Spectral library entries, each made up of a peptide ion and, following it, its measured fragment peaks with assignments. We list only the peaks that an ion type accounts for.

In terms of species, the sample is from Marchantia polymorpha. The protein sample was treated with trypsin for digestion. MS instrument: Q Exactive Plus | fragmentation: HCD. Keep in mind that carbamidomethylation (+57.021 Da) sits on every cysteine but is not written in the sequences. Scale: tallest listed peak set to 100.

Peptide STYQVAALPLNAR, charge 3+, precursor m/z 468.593
136.075	20	Imm-Y
143.081	4	int. AA
161.092	5	a2
175.119	8	y1
183.149	10	int. LP-CO
189.086	4	b2
211.143	5	int. LP
228.134	3	int. QV
285.671	41	y5 2+
292.128	13	int. YQ
325.187	4	int. PLN
343.170	4	y3-NH3
360.198	15	y3
393.175	3	int. TYQ
473.282	21	y4
480.207	6	b4
553.308	6	y5-NH3
570.335	100	y5
579.276	6	b5
608.343	3	y11 2+
632.303	4	b6-H2O
650.314	5	b6
683.416	4	y6
754.457	7	y7
825.489	5	y8
924.561	3	y9
Estimated confidence: very high

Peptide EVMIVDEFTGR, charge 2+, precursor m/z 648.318
102.055	4	a1
104.053	27	Imm-M
120.081	4	Imm-F
175.119	5	y1
201.123	53	a2
211.107	9	b2-H2O
217.136	25	int. MI-CO
229.118	51	b2
232.139	3	y2
245.131	11	int. MI
333.189	4	y3
342.147	20	b3-H2O
360.157	27	b3
455.231	7	b4-H2O
473.242	5	b4
480.256	11	y4
591.291	3	y5-H2O
609.297	28	y5
724.323	59	y6
823.391	100	y7
936.476	38	y8
1067.516	40	y9
Estimated confidence: very high

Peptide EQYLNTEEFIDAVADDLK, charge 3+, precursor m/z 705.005
102.055	23	a1
120.081	100	Imm-F
129.102	5	y1-H2O
136.075	14	Imm-Y
147.112	9	y1
187.071	6	int. DA
216.097	6	int. NT
229.117	10	int. ID
240.097	12	b2-H2O
258.107	10	b2
259.090	5	int. EE
260.196	20	y2
286.139	8	int. DAV
302.097	9	int. ADD
375.222	12	y3
376.185	7	int. FID
401.165	5	int. VADD
403.159	19	b3-H2O
421.170	8	b3
490.249	14	y4
516.244	6	b4-H2O
534.255	5	b4
561.285	39	y5
660.353	26	y6
749.341	6	b6
846.416	73	y8
878.381	5	b7
959.500	20	y9
989.416	6	b8-H2O
990.407	9	b8-NH3
1007.426	13	b8
1106.569	9	y10
1137.470	5	b9-NH3
1154.499	5	b9
1235.614	5	y11
Estimated confidence: very high